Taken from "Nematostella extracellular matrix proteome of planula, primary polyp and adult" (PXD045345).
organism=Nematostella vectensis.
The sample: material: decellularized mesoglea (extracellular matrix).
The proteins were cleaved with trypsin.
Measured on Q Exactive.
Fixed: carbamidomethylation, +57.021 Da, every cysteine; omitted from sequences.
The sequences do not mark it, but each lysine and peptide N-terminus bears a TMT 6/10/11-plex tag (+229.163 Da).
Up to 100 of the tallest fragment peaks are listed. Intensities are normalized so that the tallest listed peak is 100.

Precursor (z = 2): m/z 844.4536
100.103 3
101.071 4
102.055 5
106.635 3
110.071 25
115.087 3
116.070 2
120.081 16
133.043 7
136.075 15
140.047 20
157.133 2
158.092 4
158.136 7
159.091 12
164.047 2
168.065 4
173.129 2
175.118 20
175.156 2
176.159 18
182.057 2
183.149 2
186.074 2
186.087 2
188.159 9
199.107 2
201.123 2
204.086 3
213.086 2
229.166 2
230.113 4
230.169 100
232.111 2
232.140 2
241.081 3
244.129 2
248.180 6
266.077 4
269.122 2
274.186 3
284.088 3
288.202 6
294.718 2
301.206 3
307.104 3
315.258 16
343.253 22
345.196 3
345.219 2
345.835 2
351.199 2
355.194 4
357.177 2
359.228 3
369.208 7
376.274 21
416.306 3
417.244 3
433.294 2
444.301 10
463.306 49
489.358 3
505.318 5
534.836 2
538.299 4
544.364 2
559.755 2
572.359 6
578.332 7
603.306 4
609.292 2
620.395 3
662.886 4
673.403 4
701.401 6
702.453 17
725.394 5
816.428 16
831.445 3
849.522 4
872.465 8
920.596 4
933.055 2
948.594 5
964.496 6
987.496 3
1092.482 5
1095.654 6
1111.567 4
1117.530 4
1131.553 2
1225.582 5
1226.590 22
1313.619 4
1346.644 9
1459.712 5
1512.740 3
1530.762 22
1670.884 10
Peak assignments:
230.169 → whole tag
463.306 → y2
343.253 → b1
1226.590 → y8-H2O
376.274 → y1
120.081 → imm(F)
315.258 → a1
816.428 → b5
444.301 → b2
872.465 → y5
578.332 → y3
572.359 → b3
701.401 → b4
725.394 → y4
102.055 → imm(E)
1225.582 → b8
673.403 → a4
101.071 → imm(Q)
416.306 → a2
987.496 → y6
544.364 → a3
Candidate: LTQEDFFDSK (almost certain)
PTMs: only the fixed ones
Elemental formula: C71[13C]8H120N14[15N]2O24
Calculated mass: 1686.8870 Da
Bond coverage: 9 of 9
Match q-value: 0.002
From protein: Nck-associated protein 1 homolog (napA, A7RU46)
Position in protein: 394-403
Neutral mass: 1686.893 Da